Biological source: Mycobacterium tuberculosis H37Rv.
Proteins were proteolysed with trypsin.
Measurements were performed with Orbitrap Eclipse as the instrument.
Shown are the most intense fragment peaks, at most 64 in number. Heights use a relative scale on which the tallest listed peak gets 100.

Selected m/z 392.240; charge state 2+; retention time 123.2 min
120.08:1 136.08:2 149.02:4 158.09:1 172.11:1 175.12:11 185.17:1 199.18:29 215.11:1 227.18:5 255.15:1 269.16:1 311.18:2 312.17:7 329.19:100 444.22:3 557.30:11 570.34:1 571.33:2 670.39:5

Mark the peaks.
* 175.12 = y1+ +R
* 329.19 = y3+ +PG
* 444.22 = y4+ +D
* 557.30 = y5+ +I
* 670.39 = y6+ +I
* 227.18 = b2+ +II
* 158.09 = y1-NH3+
* 215.11 = y2-NH3+
* 311.18 = y3-H2O+
* 312.17 = y3-NH3+
* 199.18 = a2+

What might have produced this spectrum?
IIIDPGR
Assignment confidence: very high, 99%

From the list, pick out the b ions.
b2.

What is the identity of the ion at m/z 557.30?
m/z 557.30 = y5+; the last 5 residues (IDPGR), charge 1+.

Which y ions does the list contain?
y1, y3, y4, y5 and y6.